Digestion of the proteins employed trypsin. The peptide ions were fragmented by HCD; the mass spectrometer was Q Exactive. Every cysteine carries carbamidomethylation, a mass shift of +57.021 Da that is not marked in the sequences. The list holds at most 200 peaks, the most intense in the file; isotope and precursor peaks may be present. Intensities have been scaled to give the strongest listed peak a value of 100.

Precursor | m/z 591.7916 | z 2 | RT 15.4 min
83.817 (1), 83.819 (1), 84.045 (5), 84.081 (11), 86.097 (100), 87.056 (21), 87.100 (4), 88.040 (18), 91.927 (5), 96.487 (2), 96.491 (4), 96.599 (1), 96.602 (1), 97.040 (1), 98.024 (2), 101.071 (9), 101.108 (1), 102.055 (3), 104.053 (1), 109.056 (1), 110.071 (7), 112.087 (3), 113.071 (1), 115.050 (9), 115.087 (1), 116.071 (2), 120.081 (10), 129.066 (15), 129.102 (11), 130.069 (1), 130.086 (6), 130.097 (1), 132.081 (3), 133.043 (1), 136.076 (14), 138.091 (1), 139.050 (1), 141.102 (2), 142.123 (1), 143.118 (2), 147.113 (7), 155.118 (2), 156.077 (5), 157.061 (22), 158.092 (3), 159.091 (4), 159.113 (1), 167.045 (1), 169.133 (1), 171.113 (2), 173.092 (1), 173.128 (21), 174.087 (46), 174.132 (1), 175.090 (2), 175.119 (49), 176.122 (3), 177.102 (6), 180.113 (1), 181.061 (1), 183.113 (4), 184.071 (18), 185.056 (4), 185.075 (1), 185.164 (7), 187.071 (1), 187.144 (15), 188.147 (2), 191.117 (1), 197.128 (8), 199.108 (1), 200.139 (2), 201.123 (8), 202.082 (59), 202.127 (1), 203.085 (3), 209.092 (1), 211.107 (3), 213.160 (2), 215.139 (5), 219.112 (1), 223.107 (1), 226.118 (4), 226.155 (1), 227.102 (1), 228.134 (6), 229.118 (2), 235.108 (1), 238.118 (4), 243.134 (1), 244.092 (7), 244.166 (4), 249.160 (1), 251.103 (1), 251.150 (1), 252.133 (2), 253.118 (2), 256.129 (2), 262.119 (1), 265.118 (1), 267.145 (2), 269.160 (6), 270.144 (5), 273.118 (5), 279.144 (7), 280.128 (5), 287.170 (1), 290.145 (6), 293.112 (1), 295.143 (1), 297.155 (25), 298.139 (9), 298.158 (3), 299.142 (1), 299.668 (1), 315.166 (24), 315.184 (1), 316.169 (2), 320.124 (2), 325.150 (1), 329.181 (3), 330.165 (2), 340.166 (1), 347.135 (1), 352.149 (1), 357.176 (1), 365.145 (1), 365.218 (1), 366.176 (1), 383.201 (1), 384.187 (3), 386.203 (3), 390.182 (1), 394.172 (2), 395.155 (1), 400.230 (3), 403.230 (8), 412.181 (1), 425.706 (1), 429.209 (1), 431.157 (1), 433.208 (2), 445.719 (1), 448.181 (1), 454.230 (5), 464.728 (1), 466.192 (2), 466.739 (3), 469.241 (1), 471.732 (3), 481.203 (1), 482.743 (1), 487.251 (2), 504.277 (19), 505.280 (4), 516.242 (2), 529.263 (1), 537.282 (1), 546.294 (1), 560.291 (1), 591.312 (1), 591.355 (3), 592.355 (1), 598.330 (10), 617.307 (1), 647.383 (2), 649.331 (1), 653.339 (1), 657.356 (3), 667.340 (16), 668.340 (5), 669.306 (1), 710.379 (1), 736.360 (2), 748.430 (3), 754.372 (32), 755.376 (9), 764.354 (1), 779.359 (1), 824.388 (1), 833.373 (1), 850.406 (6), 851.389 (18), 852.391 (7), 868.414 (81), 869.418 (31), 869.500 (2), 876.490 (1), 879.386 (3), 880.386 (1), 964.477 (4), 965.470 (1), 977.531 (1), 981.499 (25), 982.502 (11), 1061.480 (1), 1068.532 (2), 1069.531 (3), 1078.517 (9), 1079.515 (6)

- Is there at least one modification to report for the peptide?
  No reportable modification.

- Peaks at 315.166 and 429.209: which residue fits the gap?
  The observed gap, 114.043, agrees with the residue mass of asparagine (N), 114.043.

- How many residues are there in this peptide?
  10 residues in total.

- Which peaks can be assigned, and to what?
  - 175.12: y1 +R
- 290.15: y2 +D
- 403.23: y3 +L
- 504.28: y4 +T
- 667.34: y5 +Y
- 754.37: y6 +S
- 868.41: y7 +N
- 981.50: y8 +I
- 1068.53: y9 +S
- 202.08: b2 +NS
- 315.17: b3 +I
- 429.21: b4 +N
- 516.24: b5 +S
- 158.09: y1-NH3
- 273.12: y2-NH3
- 386.20: y3-NH3
- 487.25: y4-NH3
- 649.33: y5-H2O
- 736.36: y6-H2O
- 850.41: y7-H2O
- 851.39: y7-NH3
- 425.71: y7-H2O++
- 964.48: y8-NH3
- 482.74: y8-NH3++
- 184.07: b2-H2O
- 185.06: b2-NH3
- 297.16: b3-H2O
- 298.14: b3-NH3
- 412.18: b4-NH3
- 87.06: a1
- 174.09: a2
- 287.17: a3
- 173.13: SI-CO internal
- 183.11: SI-H2O internal
- 187.14: TL-CO internal
- 197.13: TL-H2O internal
- 200.14: IN-CO internal
- 201.12: SI internal
- 215.14: TL internal
- 223.11: SY-CO internal
- 228.13: IN internal
- 229.12: LD internal
- 251.10: SY internal
- 265.12: YT internal
- 330.17: TLD internal
- 347.14: NSY-H2O internal
- 352.15: SYT internal
- 365.15: NSY internal
- 466.19: NSYT internal
- 86.10: Imm-L/I
- 88.04: Imm-D
- 112.09: Imm-R-NH3
- 136.08: Imm-Y
- 87.10: Imm-L/I iso1
- 174.13: SI-CO internal iso1
- 175.09: a2 iso1
- 176.12: y1 iso1
- 185.08: b2-H2O iso1
- 188.15: TL-CO internal iso1
- 202.13: SI internal iso1
- 203.09: b2 iso1
- 298.16: b3-H2O iso1
- 299.14: b3-NH3 iso1
- 316.17: b3 iso1
- 505.28: y4 iso1
- 668.34: y5 iso1
- 755.38: y6 iso1
- 852.39: y7-NH3 iso1
- 869.42: y7 iso1
- 982.50: y8 iso1

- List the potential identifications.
  1. NSINSYTLDR (99%)